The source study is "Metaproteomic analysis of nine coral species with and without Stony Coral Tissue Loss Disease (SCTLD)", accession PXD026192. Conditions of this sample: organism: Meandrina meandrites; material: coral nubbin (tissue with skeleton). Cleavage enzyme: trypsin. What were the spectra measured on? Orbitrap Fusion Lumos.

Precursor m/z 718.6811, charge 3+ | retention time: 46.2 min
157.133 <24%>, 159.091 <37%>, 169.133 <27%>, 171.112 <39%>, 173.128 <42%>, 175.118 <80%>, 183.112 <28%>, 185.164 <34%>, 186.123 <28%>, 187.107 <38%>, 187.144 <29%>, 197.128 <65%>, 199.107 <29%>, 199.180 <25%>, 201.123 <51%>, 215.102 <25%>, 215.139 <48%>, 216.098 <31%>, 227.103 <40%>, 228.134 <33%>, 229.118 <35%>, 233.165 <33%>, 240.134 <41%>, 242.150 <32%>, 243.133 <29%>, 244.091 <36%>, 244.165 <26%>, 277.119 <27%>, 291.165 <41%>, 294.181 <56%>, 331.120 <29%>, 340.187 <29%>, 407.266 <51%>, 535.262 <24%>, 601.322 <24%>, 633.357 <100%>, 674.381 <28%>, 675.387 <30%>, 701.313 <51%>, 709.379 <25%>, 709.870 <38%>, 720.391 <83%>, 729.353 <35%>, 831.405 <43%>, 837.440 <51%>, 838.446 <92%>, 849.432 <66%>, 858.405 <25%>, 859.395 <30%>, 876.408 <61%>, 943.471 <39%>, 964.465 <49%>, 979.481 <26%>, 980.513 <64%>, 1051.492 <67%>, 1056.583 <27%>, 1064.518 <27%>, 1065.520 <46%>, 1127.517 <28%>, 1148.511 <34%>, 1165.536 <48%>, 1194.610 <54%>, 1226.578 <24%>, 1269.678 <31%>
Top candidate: EKFDNIELNSDESPELFK (high)
Elemental formula: C95H144N22O35; Intensity explained: 29%; Backbone bonds with an ion: 9 of 17; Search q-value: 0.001; Measured neutral mass: 2153.021 Da
Assignments:
294.181 y2
407.266 y3
633.357 y5
720.391 y6
849.432 y7
964.465 y8
1051.492 y9
1165.536 y10
876.408 b7
1148.511 y10-NH3
240.134 b2-H2O
729.353 b6-H2O
858.405 b7-H2O
340.187 int. PEL